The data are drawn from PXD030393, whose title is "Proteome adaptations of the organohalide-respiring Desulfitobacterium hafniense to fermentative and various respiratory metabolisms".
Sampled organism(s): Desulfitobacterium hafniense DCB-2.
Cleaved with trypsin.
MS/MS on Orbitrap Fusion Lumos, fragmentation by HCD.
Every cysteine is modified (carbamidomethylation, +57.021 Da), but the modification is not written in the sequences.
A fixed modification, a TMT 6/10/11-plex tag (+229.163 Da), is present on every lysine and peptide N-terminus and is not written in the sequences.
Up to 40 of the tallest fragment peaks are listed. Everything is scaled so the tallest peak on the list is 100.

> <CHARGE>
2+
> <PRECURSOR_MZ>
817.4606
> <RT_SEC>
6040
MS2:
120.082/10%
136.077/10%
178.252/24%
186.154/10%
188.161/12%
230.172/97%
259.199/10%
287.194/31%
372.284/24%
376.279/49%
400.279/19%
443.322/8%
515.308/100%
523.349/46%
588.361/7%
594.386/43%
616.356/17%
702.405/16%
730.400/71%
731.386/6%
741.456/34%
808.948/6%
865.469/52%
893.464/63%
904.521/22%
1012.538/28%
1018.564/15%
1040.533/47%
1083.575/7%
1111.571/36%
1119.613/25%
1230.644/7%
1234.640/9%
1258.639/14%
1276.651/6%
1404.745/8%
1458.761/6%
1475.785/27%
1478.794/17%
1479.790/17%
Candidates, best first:
1) GLDTNYFAFK	0.99
PTMs: only the fixed ones
Calculated mass: 1632.8917 Da
Error: +9.1 ppm
Matched intensity: 87%
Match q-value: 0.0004
Protein: NMT1/THI5 like domain protein (Dhaf_0878, B8FX55)
Residues: 210-219
Observed mass: 1632.907 Da
Stretches of unproven order: none
Labelled peaks: 120.082 [F immonium]; 136.077 [Y immonium]; 230.172 [whole tag]; 259.199 [a1+]; 287.194 [b1+]; 372.284 [a2+]; 376.279 [y1+]; 400.279 [b2+]; 515.308 [b3+]; 523.349 [y2+]; 588.361 [a4+]; 594.386 [y3+]; 616.356 [b4+]; 702.405 [a5+]; 730.400 [b5+]; 741.456 [y4+]; 808.948 [parent-NH3++]; 865.469 [a6+]; 893.464 [b6+]; 904.521 [y5+]; 1012.538 [a7+]; 1018.564 [y6+]; 1040.533 [b7+]; 1083.575 [a8+]; 1111.571 [b8+]; 1119.613 [y7+]; 1230.644 [a9+]; 1234.640 [y8+]; 1258.639 [b9+]